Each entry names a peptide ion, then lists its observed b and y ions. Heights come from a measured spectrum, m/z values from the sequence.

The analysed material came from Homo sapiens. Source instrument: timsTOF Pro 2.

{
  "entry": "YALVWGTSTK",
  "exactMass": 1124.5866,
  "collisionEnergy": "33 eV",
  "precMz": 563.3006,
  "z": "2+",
  "peaks": [[679.3409,100,"y6+"],[348.1918,97,"b3+"],[778.4094,84,"y7+"],[891.4935,66,"y8+"],[235.1077,60,"b2+"],[335.1925,51,"y3+"],[493.2617,49,"y5+"],[962.5306,40,"y9+"],[436.2402,32,"y4+"],[447.2602,30,"b4+"],[690.3610,18,"b6+"],[633.3395,12,"b5+"],[248.1605,8,"y2+"]]
}

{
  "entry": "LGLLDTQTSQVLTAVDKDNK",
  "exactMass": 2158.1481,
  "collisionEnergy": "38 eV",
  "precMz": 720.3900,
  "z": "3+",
  "peaks": [[824.4310,100,"y15++"],[890.4578,80,"y8+"],[938.4866,59,"y17++"],[773.9072,53,"y14++"],[613.3555,53,"b6+"],[615.8381,50,"y11++"],[881.9445,48,"y16++"],[995.0286,46,"y18++"],[376.1827,44,"y3+"],[619.3046,41,"y5+"],[1023.5393,35,"y19++"],[261.1557,35,"y2+"],[504.2776,35,"y4+"],[718.3730,34,"y6+"],[284.1969,30,"b3+"],[1057.5524,29,"b10+"],[397.2809,25,"b4+"],[512.3079,25,"b5+"],[445.7325,24,"y8++"],[950.0071,23,"b18++"],[1003.5419,23,"y9+"],[741.4141,22,"b7+"],[892.4937,21,"b17++"],[842.4618,20,"b8+"],[1418.7485,20,"y13+"],[709.8779,15,"y13++"],[1156.6208,15,"b11+"],[1102.6102,14,"y10+"],[789.4101,4,"y7+"]]
}

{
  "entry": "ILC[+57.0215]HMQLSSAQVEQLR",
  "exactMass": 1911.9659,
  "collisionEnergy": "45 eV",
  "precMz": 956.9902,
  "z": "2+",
  "peaks": [[1017.5323,100,"y9+"],[930.5003,71,"y8+"],[896.4481,61,"b7+"],[545.3042,60,"y4+"],[1141.5493,59,"b10+"],[644.3726,55,"y5+"],[1130.6165,51,"y10+"],[1497.7189,12,"b13+"]]
}